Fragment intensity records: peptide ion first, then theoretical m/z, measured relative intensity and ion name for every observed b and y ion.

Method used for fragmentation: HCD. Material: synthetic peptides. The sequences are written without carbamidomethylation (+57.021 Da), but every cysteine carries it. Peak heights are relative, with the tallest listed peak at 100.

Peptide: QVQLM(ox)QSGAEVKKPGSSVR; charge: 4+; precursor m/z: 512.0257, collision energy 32
175.119;5 y(1)
228.134;10 b(2)
301.666;16 y(6)(2+)
319.866;2 y(9)(3+)
356.193;7 b(3)
362.880;2 y(10)(3+)
365.714;11 y(7)(2+)
386.559;4 y(11)(3+)
405.567;7 y(12)(3+)
429.761;9 y(8)(2+)
434.577;9 y(13)(3+)
448.251;2 y(4)
469.277;11 b(4)
477.263;2 y(14)(3+)
479.296;17 y(9)(2+)
505.273;14 y(5)
526.275;14 y(15)(3+)
543.817;12 y(10)(2+)
563.970;8 y(16)(3+)
579.336;16 y(11)(2+)
602.326;100 y(6)
607.846;54 y(12)(2+)
616.312;6 b(5)
651.362;53 y(13)(2+)
715.392;24 y(14)(2+)
730.421;22 y(7)
744.371;2 b(6)
788.909;7 y(15)(2+)
845.451;2 y(16)(2+)
858.516;12 y(8)
957.584;3 y(9)

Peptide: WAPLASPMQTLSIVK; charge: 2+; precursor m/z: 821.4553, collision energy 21
258.124;4 b(2)
468.261;2 b(4)
539.298;7 b(5)
626.330;4 b(6)
692.897;100 y(13)(2+)
728.416;4 y(14)(2+)
1016.581;10 y(9)
1103.613;11 y(10)
1174.650;6 y(11)
1287.734;1 y(12)
1384.787;4 y(13)

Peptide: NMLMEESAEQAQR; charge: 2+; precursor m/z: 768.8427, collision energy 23
175.119;14 y(1)
246.091;61 b(2)
303.178;14 y(2)
359.175;98 b(3)
374.215;21 y(3)
490.215;21 b(4)
502.273;21 y(4)
524.239;2 y(9)(2+)
589.759;5 y(10)(2+)
619.258;16 b(5)
631.316;28 y(5)
646.301;22 y(11)(2+)
702.353;25 y(6)
711.821;5 y(12)(2+)
748.300;15 b(6)
789.385;49 y(7)
835.332;7 b(7)
906.370;4 b(8)
918.428;50 y(8)
1035.412;7 b(9)
1047.470;80 y(9)
1163.471;7 b(10)
1178.511;100 y(10)
1234.508;6 b(11)
1291.595;40 y(11)
1362.566;5 b(12)

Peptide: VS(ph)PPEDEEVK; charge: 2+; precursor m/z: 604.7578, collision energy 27
147.113;9 y(1)
246.181;13 y(2)
267.074;15 b(2)
423.198;3 y(7)(2+)
471.724;60 y(8)(2+)
504.266;9 y(4)
619.293;4 y(5)
748.336;6 y(6)
845.389;100 y(7)
942.441;29 y(8)

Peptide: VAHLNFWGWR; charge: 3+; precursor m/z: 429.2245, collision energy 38
171.113;1 b(2)
175.119;40 y(1)
308.172;42 b(3)
361.198;10 y(2)
418.220;100 y(3)
421.256;11 b(4)
535.299;11 b(5)
604.299;17 y(4)
682.367;3 b(6)
751.367;2 y(5)
865.410;2 y(6)
978.494;2 y(7)

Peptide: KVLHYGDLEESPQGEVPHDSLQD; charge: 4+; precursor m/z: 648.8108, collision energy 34
134.045;100 y(1)
228.171;5 b(2)
262.103;25 y(2)
341.255;10 b(3)
349.703;2 b(6)(2+)
375.187;2 y(3)
407.216;22 b(7)(2+)
456.898;2 b(12)(3+)
463.758;23 b(8)(2+)
478.314;24 b(4)
518.591;2 b(14)(3+)
528.280;47 b(9)(2+)
592.801;53 b(10)(2+)
636.317;63 b(11)(2+)
641.377;13 b(5)
661.305;6 y(12)(2+)
684.843;8 b(12)(2+)
698.398;2 b(6)
714.305;5 y(6)
748.873;4 b(13)(2+)
777.383;7 b(14)(2+)
811.358;24 y(7)
813.425;16 b(7)
820.399;2 b(22)(3+)
841.905;4 b(15)(2+)
910.427;7 y(8)
926.509;15 b(8)
1055.552;15 b(9)
1096.491;8 y(10)
1184.595;9 b(10)
1271.627;12 b(11)

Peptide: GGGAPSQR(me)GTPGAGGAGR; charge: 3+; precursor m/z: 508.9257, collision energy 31
115.050;1 b(2)
172.072;14 b(3)
243.109;6 b(4)
321.670;10 y(8)(2+)
360.199;1 y(4)
417.220;4 y(5)
488.258;3 y(6)
545.279;5 y(7)
549.792;2 y(12)(2+)
593.308;8 y(13)(2+)
641.834;100 y(14)(2+)
642.332;49 y(8)
677.353;2 y(15)(2+)
705.863;3 y(16)(2+)
800.401;1 y(10)
883.438;3 b(10)

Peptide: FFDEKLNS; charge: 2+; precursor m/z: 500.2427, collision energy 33
106.050;9 y(1)
220.093;5 y(2)
295.144;18 b(2)
410.171;8 b(3)
461.272;27 y(4)
590.314;30 y(5)
705.341;100 y(6)
780.393;8 b(6)
852.410;33 y(7)

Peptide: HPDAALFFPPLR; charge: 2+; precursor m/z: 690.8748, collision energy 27
175.119;11 y(1)
235.119;100 b(2)
350.146;6 b(3)
385.256;4 y(3)
421.183;8 b(4)
450.224;1 b(8)(2+)
482.309;49 y(4)
492.220;8 b(5)
605.304;9 b(6)
622.345;69 y(11)(2+)
629.377;30 y(5)
752.373;8 b(7)
776.445;39 y(6)
889.529;23 y(7)
899.441;13 b(8)
960.567;18 y(8)
1031.604;45 y(9)
1146.631;85 y(10)
1206.631;2 b(11)
1243.683;61 y(11)

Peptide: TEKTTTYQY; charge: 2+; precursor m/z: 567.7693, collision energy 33
182.081;100 y(1)
231.098;30 b(2)
310.140;17 y(2)
331.671;3 b(6)(2+)
359.193;11 b(3)
413.203;2 b(7)(2+)
460.240;19 b(4)
477.232;4 b(8)(2+)
561.288;13 b(5)
662.336;56 b(6)
825.399;31 b(7)
904.441;15 y(7)
953.457;9 b(8)
1033.484;2 y(8)

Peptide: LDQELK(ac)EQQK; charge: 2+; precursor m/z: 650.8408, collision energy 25
147.113;25 y(1)
229.118;23 b(2)
275.171;20 y(2)
357.177;31 b(3)
403.230;26 y(3)
408.235;3 y(6)(2+)
486.219;46 b(4)
532.273;72 y(4)
536.785;65 y(8)(2+)
594.299;18 y(9)(2+)
599.304;30 b(5)
702.378;100 y(5)
769.409;24 b(6)
815.462;82 y(6)
898.452;11 b(7)
944.505;65 y(7)
1026.510;9 b(8)
1072.563;22 y(8)
1154.569;10 b(9)
1187.590;24 y(9)

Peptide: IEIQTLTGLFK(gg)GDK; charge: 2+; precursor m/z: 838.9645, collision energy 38
147.113;8 y(1)
243.134;100 b(2)
262.140;2 y(2)
319.161;19 y(3)
356.218;14 b(3)
561.299;55 y(4)
585.324;3 b(5)
597.330;7 y(10)(2+)
661.359;8 y(11)(2+)
708.367;41 y(5)
821.452;15 y(6)
878.473;43 y(7)
979.521;55 y(8)
1092.605;22 y(9)
1193.652;31 y(10)
1321.711;8 y(11)

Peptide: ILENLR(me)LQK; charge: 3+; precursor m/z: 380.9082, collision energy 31
147.113;31 y(1)
227.175;8 b(2)
275.171;6 y(2)
388.255;7 y(3)
393.253;25 y(6)(2+)
457.775;57 y(7)(2+)
514.317;57 y(8)(2+)
558.372;17 y(4)
671.456;25 y(5)
753.462;12 b(6)
785.499;100 y(6)
914.542;46 y(7)

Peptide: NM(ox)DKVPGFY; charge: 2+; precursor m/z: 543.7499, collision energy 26
182.081;100 y(1)
262.086;20 b(2)
329.150;28 y(2)
351.168;1 b(6)(2+)
377.113;6 b(3)
379.679;2 b(7)(2+)
386.171;4 y(3)
453.213;7 b(8)(2+)
483.224;86 y(4)
486.728;1 y(8)(2+)
505.208;14 b(4)
582.292;4 y(5)
604.276;45 b(5)
701.329;1 b(6)
710.387;6 y(6)
758.350;28 b(7)
825.414;23 y(7)
905.419;33 b(8)